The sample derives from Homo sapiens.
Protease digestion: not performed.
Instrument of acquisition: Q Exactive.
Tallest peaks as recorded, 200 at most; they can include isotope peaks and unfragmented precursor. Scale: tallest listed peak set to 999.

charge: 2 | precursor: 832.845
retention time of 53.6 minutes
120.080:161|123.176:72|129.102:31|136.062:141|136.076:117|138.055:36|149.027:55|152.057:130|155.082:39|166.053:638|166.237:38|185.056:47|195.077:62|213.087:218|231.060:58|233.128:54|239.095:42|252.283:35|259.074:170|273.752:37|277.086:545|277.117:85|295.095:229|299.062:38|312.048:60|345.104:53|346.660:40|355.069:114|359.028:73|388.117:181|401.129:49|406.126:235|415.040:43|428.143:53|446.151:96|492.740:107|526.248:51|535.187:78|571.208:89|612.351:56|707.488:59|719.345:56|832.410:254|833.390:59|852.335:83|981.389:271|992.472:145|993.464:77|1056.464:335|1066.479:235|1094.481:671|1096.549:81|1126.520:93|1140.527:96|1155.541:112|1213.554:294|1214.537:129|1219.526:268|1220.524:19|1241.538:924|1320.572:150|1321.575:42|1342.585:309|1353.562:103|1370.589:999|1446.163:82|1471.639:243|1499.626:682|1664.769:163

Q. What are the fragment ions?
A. immonium F (120.080), immonium Y (136.076), y1 (166.053), b2 (231.060), y2-H2O (277.086), int FE (277.117), y2 (295.095), b3 (345.104), y3-H2O (406.126), b4-H2O (428.143), b4 (446.151), y4 (571.208), b8 (981.389), y8-CH4SO (992.472), y8 (1056.464), a9 (1066.479), b9 (1094.481), a10 (1213.554), y9 (1219.526), y9 iso1 (1220.524), b10 (1241.538), y10 (1320.572), y10 iso1 (1321.575), a11 (1342.585), b11-NH3 (1353.562), b11 (1370.589), a12 (1471.639), b12 (1499.626)

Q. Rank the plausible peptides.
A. DDNTYSRELFEEM[+15.9949], probability 99%

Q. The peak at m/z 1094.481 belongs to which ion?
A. m/z 1094.481 is due to b9, that is, the first 9 residues (DDNTYSREL), charge 1+.